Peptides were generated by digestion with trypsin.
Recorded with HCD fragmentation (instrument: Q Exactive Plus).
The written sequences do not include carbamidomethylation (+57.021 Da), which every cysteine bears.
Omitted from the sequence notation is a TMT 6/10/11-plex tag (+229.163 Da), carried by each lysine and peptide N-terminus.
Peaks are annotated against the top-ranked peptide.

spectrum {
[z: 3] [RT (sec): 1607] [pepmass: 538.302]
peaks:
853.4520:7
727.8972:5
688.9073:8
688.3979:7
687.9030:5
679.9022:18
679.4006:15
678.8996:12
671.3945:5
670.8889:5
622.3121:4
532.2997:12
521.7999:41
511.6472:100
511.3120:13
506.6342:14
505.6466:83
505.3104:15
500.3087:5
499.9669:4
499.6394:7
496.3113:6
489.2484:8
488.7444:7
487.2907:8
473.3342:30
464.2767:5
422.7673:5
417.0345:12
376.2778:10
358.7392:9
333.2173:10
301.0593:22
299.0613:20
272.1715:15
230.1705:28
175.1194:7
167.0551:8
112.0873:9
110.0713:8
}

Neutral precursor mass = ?
From (m/z − 1.00728) × 3 we get 1611.884 Da.

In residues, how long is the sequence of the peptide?
It contains 7 residues.

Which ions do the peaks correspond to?
- tag ion, 230.1705
- b2++, 358.7392
- y1, 376.2778
- b3++, 422.7673
- y2, 473.3342
- b4++, 487.2907
- p-H3PO4+++, 505.6466
- b5-H3PO4++, 521.7999
- p-H2O+++, 532.2997
- y3-H2O, 622.3121
- y4-H3PO4, 671.3945

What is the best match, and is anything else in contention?
KEQES[Phospho]PK (99%)